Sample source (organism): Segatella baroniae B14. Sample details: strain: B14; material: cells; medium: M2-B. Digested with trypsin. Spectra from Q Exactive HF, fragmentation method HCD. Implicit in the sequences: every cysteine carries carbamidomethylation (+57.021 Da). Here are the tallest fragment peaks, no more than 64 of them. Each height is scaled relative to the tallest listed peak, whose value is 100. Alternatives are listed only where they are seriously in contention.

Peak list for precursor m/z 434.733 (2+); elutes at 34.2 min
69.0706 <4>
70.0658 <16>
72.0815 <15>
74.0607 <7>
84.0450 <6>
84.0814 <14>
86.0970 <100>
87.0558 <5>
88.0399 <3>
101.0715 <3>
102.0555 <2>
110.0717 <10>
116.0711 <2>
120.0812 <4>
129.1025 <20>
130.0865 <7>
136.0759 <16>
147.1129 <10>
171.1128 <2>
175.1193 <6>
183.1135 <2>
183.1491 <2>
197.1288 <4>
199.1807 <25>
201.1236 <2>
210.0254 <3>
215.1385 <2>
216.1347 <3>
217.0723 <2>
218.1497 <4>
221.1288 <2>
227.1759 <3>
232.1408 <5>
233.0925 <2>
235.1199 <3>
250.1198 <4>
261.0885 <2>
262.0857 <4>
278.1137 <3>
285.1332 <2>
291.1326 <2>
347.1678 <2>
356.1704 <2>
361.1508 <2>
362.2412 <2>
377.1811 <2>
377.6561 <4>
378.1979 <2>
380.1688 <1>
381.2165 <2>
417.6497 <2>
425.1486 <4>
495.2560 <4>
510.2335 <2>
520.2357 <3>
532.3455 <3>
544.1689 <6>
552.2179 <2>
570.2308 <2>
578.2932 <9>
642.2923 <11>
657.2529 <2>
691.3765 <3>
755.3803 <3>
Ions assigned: 147.1129 -> y1+ | 218.1497 -> y2+ | 381.2165 -> y3+ | 495.2560 -> y4+ | 642.2923 -> y5+ | 755.3803 -> y6+ | 378.1979 -> y6++ | 227.1759 -> b2+ | 129.1025 -> y1-H2O+ | 130.0865 -> y1-NH3+ | 201.1236 -> y2-NH3+ | 578.2932 -> y5-CH4SO+ | 691.3765 -> y6-CH4SO+ | 199.1807 -> a2+ | 250.1198 -> internal NY-CO | 262.0857 -> internal M(+15.99)N | 278.1137 -> internal NY | 425.1486 -> internal M(+15.99)NY | 84.0814 -> immonium K-NH3 | 86.0970 -> immonium L/I | 87.0558 -> immonium N | 136.0759 -> immonium Y
Candidates:
* LIM(+15.99)NYAK	very high
Formula: C39H65N9O11S | Calculated monoisotopic mass: 867.4524 Da | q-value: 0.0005 | Protein: Endopeptidase PepO (pepO, D8DUH8) | Residues: 77-83